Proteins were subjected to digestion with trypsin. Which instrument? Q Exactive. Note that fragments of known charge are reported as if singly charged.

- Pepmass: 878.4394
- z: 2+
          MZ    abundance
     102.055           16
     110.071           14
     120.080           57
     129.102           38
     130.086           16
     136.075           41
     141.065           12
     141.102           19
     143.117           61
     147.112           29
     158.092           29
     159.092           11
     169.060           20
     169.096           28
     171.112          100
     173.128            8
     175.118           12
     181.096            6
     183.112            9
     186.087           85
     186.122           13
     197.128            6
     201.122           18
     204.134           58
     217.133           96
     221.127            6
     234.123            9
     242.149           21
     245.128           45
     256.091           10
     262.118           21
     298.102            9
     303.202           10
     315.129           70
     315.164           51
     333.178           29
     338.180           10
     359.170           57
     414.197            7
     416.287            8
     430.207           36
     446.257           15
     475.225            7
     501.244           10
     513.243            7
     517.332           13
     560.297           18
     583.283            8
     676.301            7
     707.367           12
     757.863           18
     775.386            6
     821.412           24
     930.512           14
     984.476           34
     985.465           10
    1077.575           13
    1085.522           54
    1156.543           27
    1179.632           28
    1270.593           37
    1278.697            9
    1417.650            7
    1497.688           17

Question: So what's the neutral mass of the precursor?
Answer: The expression (m/z − 1.00728) × 2 evaluates to 1754.864 Da.

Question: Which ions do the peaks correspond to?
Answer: 147.112 (y(1)+ +K), 204.134 (y(2)+ +G), 333.178 (y(3)+ +E), 446.257 (y(4)+ +I), 560.297 (y(5)+ +N), 707.367 (y(6)+ +F), 821.412 (y(7)+ +N), 984.476 (y(8)+ +Y), 1085.522 (y(9)+ +T), 1156.543 (y(10)+ +A), 1270.593 (y(11)+ +N), 1417.650 (y(12)+ +F), 757.863 (y(13)++ +P), 171.112 (b(2)+ +AV), 242.149 (b(3)+ +A), 129.102 (y(1)-H2O+), 130.086 (y(1)-NH3+), 186.122 (y(2)-H2O+), 315.164 (y(3)-H2O+), 1497.688 (y(13)-NH3+), 583.283 (b(6)-NH3+), 143.117 (a(2)+), 141.102 (AP-CO internal), 158.092 (NA-CO internal), 169.096 (AP internal), 186.087 (NA internal), 217.133 (PF-CO internal), 234.123 (FN-CO internal), 245.128 (PF internal), 262.118 (FN internal), 359.170 (PFN internal), 414.197 (NIEG internal), 430.207 (APFN internal), 102.055 (imm. E), 120.080 (imm. F), 136.075 (imm. Y)

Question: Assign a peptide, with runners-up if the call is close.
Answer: AVAPFNATYNFNIEGK
Match confidence: 99%

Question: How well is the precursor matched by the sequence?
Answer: The calculated value is m/z 878.4387, and the resulting error is +0.8 ppm.